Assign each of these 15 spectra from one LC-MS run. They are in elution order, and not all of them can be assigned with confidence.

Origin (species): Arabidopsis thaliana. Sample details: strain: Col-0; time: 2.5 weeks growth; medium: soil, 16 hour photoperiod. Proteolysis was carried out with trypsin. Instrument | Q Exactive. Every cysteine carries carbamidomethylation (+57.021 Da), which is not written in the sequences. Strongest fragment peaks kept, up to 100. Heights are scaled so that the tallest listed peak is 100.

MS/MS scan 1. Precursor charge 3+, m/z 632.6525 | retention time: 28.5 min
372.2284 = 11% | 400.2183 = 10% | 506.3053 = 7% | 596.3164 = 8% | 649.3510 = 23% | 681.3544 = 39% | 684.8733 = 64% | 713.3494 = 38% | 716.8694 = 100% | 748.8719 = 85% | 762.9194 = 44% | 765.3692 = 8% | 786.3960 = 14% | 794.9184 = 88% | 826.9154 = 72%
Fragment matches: y(10) 2+ at 596.32, y(12) 2+ at 713.35, y(13) 2+ at 748.87, y(15) 2+ at 826.92, b(5) at 400.22, y(12)-CH4SO 2+ at 681.35, y(13)-CH4SO 2+ at 716.87, y(15)-CH4SO 2+ at 794.92
Sequence: SGVGVASM(ox)GVM(diox)RPELVMK (prob. 15%); else SGVGVASM(ox)GVMRPELVM(diox)K (prob. 15%); else SGVGVASMGVM(diox)RPELVM(ox)K (prob. 5%)
Same sequence; the site is what is uncertain.

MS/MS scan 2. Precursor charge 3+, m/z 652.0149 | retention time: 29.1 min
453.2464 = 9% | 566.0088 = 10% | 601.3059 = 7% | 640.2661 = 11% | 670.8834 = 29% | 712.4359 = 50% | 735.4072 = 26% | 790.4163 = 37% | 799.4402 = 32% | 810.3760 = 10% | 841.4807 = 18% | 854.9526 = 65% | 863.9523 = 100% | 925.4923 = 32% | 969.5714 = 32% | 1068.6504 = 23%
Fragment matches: y(6) at 712.44, y(7) at 841.48, y(8) at 969.57, y(9) at 1068.65, y(12) 2+ at 670.88, y(13) 2+ at 735.41, y(14) 2+ at 799.44, y(15) 2+ at 863.95, y(14)-H2O 2+ at 790.42, y(15)-H2O 2+ at 854.95, internal-PIQN at 453.25
Sequence: NIEQEGNTVKEPIQNIK (prob. 99%)

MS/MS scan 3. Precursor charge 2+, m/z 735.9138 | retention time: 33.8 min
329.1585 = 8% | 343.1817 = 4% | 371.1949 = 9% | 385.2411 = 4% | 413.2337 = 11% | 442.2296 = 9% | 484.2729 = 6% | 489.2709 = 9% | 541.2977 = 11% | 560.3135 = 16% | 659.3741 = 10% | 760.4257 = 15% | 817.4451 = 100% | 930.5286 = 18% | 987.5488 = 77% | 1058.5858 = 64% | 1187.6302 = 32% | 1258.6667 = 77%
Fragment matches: y(5) at 489.27, y(7) at 659.37, y(8) at 760.43, y(9) at 817.45, y(10) at 930.53, y(11) at 987.55, y(12) at 1058.59, y(13) at 1187.63, y(14) at 1258.67, b(5) at 484.27, b(6) at 541.30, internal-VAEA at 371.19
Sequence: LVAEAGIGTVAS(fo)GVAK (prob. 85%)

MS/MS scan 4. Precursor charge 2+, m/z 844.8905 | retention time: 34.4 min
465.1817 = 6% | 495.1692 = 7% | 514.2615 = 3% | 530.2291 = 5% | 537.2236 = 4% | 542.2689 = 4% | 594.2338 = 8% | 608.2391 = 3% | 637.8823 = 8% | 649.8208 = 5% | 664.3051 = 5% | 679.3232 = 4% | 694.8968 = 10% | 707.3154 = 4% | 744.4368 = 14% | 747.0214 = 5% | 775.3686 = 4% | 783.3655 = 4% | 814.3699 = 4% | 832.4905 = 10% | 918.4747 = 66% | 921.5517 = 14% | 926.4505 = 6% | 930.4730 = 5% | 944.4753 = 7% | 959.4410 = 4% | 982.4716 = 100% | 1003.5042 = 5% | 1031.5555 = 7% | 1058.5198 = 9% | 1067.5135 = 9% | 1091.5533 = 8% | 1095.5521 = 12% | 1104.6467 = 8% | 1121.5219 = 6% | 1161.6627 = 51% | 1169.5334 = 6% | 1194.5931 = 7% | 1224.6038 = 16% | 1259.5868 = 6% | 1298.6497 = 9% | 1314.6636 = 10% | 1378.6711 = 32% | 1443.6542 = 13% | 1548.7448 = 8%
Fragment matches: y(6) at 814.37, y(8) at 982.47, y(9) at 1095.55, y(10) at 1224.60, b(4) at 465.18, b(5) at 594.23, b(6) at 707.32, y(4)-NH3 at 537.22, y(8)-CH4SO at 918.47, y(9)-CH4SO at 1031.56, a(6) at 679.32
Sequence: VMAM(diox)EIPAM(ox)LYDTR (prob. 25%); else VM(diox)AMEIPAM(ox)LYDTR (prob. 10%)
Same sequence; the site is what is uncertain.

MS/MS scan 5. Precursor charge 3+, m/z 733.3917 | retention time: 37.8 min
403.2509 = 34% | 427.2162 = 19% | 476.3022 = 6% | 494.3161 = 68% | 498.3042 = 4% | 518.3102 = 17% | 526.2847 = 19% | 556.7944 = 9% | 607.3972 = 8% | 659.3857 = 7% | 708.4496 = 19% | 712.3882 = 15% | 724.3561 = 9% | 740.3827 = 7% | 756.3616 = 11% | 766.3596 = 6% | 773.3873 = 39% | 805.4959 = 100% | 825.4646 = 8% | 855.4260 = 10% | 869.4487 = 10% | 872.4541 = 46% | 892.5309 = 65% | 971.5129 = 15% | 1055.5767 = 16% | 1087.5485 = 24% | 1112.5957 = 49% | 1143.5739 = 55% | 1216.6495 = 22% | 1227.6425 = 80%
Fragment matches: y(4) at 494.32, y(5) at 607.40, y(6) at 708.45, y(7) at 805.50, y(7) 2+ at 403.25, y(8) at 892.53, y(9) at 1055.58, y(10) at 1112.60, y(11) at 1227.64, b(6) at 773.39, b(7) at 872.45, b(8) at 971.51, b(10) at 1143.57, y(4)-H2O at 476.30, y(16)-NH3 2+ at 869.45, b(6)-NH3 at 756.36, b(7)-NH3 at 855.43, internal-PTLPHL at 659.39
Sequence: W(diox)KPLTDVVDGYSPTLPHLK (prob. 80%)

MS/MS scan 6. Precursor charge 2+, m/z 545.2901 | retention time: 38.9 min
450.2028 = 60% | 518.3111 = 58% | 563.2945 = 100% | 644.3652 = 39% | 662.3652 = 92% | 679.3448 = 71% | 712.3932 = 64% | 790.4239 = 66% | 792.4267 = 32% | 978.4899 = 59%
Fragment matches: y(3) at 450.20, y(4) at 563.29, y(5) at 662.37, y(6) at 790.42
Sequence: EGLQVLGW(diox)R (prob. 85%)

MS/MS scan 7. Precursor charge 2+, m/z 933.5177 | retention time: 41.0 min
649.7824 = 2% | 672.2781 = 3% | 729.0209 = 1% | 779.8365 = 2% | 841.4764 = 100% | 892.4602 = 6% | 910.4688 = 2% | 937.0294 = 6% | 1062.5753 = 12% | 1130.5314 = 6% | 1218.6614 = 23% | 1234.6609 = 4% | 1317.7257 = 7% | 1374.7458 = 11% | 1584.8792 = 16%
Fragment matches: y(10) at 892.46, y(12) at 1062.58, y(14) at 1218.66, y(15) at 1317.73, y(16) at 1374.75, y(18) at 1584.88, y(19) 2+ at 841.48
Sequence: PSPPLGVGVGLGFGAASVAGR (prob. 90%)

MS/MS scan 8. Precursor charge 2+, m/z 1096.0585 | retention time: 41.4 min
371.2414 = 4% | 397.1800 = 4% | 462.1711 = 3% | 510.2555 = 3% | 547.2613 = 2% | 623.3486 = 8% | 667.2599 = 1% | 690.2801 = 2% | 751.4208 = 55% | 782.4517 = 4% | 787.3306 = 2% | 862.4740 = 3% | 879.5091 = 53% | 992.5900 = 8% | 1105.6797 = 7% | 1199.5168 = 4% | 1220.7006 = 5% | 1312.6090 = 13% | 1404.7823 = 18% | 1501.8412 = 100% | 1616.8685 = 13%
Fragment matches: y(3) at 371.24, y(7) at 782.45, y(8) at 879.51, y(9) at 992.59, y(10) at 1105.68, y(11) at 1220.70, y(13) at 1404.78, y(14) at 1501.84, y(14) 2+ at 751.42, y(15) at 1616.87, b(4) at 462.17, b(6) at 690.28, b(7) at 787.33, b(11) at 1199.52, b(12) at 1312.61, y(8)-NH3 at 862.47, internal-PPSDI at 510.26
Sequence: GGEW(diox)LDPPSDILPPNSLPVR (prob. 85%)

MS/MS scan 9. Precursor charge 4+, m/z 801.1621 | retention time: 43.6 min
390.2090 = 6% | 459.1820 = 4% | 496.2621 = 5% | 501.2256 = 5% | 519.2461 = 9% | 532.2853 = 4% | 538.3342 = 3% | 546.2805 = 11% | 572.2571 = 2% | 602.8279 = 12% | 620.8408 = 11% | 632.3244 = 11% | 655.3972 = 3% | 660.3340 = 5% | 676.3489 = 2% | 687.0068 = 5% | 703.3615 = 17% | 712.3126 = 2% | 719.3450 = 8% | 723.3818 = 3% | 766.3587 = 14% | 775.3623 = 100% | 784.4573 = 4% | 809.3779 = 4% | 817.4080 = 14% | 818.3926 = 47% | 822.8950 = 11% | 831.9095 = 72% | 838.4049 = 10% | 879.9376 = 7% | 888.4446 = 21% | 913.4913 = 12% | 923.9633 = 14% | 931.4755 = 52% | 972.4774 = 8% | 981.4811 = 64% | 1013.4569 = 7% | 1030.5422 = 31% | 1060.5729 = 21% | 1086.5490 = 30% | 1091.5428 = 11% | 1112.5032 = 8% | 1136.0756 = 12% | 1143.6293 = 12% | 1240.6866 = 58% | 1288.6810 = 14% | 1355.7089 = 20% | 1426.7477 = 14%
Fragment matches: y(4) at 519.25, y(5) at 632.32, y(6) at 703.36, y(7) at 818.39, y(8) at 931.48, y(9) at 1030.54, y(10) at 1143.63, y(11) at 1240.69, y(11) 2+ at 620.84, y(12) at 1355.71, y(13) at 1426.75, b(6) at 723.38, b(7) at 838.40, b(10) at 1091.54, b(10) 2+ at 546.28, b(11) 2+ at 602.83, b(12) 2+ at 660.33, b(14) 2+ at 775.36, b(15) 2+ at 831.91, b(16) 2+ at 888.44, b(17) 2+ at 923.96, b(18) 2+ at 981.48, b(19) 3+ at 687.01, b(20) 2+ at 1086.55, b(21) 2+ at 1136.08, y(4)-H2O at 501.23, b(14)-H2O 2+ at 766.36, b(15)-H2O 2+ at 822.90, b(16)-NH3 2+ at 879.94, b(18)-H2O 2+ at 972.48
Sequence: KQEVHTN(deam)GPVLDDDILADPLVIDAIENEK (prob. 50%); else KQEVHTN(deam)GPVLDDDIIADPLVIDAIENEK (prob. 50%)
These differ only by I and L, which have the same mass.

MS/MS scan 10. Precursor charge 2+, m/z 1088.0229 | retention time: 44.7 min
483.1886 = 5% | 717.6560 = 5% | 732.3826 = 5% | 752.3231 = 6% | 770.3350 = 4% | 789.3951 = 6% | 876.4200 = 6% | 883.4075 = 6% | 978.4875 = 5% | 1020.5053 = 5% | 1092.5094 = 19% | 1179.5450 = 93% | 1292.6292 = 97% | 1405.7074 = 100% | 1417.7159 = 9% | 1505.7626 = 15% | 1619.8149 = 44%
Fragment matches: y(7) at 732.38, y(8) at 789.40, y(9) at 876.42, y(11) at 1092.51, y(12) at 1179.55, y(13) at 1292.63, y(14) at 1405.71, y(16) at 1619.81, b(7) at 770.34, b(8) at 883.41, b(7)-H2O at 752.32, b(9)-H2O at 978.49, internal-YGFD at 483.19
Sequence: TSYGFDVLLSS(fo)TSGPAFNAGR (prob. 20%); else TSYGFDVLLSST(fo)SGPAFNAGR (prob. 10%); else TSYGFDVLLSSTS(fo)GPAFNAGR (prob. 5%)
Same sequence; the site is what is uncertain.

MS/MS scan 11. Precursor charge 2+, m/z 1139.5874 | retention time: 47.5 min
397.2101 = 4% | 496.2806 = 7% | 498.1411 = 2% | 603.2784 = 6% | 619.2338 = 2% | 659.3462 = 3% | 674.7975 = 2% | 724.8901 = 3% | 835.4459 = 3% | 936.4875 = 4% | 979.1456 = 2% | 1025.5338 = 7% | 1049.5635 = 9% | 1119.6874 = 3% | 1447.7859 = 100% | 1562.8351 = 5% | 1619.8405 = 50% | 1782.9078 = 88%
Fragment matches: y(6) at 835.45, y(7) at 936.49, y(8) at 1049.56, y(12) at 1447.79, y(13) at 1562.84, y(14) at 1619.84, y(15) at 1782.91, y(18) 2+ at 1025.53, b(4) at 397.21, b(5) at 496.28, b(6) at 659.35, internal-PAVYGD at 603.28
Sequence: LDPAVYGDPTSLITW(kyn)EIVER (prob. 35%)

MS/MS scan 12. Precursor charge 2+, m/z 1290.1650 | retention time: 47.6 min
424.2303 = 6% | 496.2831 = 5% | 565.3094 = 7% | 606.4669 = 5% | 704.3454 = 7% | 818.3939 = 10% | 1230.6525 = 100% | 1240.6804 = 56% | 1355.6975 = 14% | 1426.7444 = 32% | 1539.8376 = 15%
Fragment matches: y(7) at 818.39, y(11) at 1240.68, y(12) at 1355.70, y(13) at 1426.74, y(14) at 1539.84, y(23)-H2O 2+ at 1230.65
Sequence: TNGPVLDDDILADPLVIDAIENEK (prob. 30%); else TNGPVLDDDIIADPLVIDAIENEK (prob. 30%)
These differ only by I and L, which have the same mass.

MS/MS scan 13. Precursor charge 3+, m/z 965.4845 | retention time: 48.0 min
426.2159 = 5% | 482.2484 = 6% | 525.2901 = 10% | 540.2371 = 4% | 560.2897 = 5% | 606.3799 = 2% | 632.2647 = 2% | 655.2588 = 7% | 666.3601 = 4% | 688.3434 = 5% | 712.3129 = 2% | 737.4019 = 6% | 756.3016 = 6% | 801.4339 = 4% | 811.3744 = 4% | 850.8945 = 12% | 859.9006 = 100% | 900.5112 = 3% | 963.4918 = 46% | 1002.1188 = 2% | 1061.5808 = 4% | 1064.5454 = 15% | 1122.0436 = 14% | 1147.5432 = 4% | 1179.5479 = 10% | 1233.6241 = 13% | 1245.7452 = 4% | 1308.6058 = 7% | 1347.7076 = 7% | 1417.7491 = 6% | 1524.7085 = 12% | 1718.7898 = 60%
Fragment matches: nothing assigned
Sequence: no peptide assigned

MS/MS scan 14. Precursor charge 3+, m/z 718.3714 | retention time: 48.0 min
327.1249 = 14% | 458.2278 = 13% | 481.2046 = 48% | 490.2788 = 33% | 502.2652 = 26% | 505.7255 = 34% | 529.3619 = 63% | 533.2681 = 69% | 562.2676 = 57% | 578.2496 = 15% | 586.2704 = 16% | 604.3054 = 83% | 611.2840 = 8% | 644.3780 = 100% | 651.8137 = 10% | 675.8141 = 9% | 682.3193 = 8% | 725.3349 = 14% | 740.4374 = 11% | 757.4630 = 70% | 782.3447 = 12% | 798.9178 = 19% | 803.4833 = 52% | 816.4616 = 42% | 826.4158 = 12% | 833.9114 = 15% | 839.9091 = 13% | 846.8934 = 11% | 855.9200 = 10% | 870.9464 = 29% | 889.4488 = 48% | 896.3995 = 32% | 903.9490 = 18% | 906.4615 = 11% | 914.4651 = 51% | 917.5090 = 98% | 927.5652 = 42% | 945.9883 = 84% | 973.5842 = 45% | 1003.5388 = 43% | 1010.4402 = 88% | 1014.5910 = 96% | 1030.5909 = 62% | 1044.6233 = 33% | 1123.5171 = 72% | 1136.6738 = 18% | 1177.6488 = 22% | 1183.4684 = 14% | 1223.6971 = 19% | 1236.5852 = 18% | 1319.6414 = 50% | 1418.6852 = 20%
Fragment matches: y(5) at 533.27, y(6) at 604.31, y(8) at 816.46, y(9) at 917.51, y(10) at 1030.59, b(4) at 481.20, b(5) at 578.25, b(6) at 725.33, b(7) at 782.34, b(8) at 896.40, b(9) at 1010.44, b(9) 2+ at 505.73, b(10) at 1123.52, b(10) 2+ at 562.27, b(11) at 1236.59, y(4)-H2O at 458.23, b(12)-H2O at 1319.64, b(13)-H2O at 1418.69
Sequence: HLS(fo)DPFGNNLLTVIAGTAER (prob. 55%); else (fo)-HLSDPFGNNLLTVIAGTAER (prob. 30%)
Same sequence; the site is what is uncertain.

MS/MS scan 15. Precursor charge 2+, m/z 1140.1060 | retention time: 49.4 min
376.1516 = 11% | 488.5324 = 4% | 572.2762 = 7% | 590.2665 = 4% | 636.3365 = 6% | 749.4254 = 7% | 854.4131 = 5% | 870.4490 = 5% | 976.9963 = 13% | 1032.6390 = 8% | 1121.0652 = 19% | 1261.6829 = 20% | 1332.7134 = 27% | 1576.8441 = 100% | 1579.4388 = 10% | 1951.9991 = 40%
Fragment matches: y(5) at 636.34, y(6) at 749.43, y(11) at 1261.68, y(12) at 1332.71, y(14) at 1576.84, y(15) 2+ at 870.45, y(17) at 1952.00, internal-PDY at 376.15
Sequence: LTIPDYPFANDGLILW(kyn)DAIK (prob. 35%)